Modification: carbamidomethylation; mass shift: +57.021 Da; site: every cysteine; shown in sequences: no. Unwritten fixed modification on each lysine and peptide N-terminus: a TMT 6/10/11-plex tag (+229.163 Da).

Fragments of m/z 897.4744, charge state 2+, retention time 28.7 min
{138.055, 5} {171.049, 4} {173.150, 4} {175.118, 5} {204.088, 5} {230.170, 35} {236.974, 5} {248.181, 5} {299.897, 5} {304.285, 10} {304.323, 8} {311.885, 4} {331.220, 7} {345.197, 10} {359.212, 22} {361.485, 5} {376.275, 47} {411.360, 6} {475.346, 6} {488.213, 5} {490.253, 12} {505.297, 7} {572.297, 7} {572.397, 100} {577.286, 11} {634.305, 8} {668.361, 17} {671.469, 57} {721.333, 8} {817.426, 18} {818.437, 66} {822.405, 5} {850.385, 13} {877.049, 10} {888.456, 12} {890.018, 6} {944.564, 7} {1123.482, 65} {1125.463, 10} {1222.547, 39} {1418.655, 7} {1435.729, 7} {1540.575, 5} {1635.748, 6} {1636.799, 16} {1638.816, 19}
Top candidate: EMSGSEASDVPVK, secure, 99%
Mods: only the fixed ones | Theoretical neutral mass: 1792.9283 Da | Precursor error: +3.3 ppm | Matched intensity: 62% | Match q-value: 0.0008
Annotated peaks:
376.275  y1 +K
475.346  y2 +V
572.397  y3 +P
671.469  y4 +V
944.564  y7 +ASD
1435.729  y12
359.212  b1 +E
490.253  b2 +M
577.286  b3 +S
634.305  b4 +G
721.333  b5 +S
850.385  b6 +E
1123.482  b9 +ASD
1222.547  b10 +V
1418.655  b12 +PV
331.220  a1
888.456  prec-H2O²⁺
230.170  cleaved tag

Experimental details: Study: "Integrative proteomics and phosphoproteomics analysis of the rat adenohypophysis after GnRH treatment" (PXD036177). Sample organism: Rattus norvegicus. Digestion: trypsin. The measurements used Q Exactive HF as the mass spectrometer and HCD for fragmentation.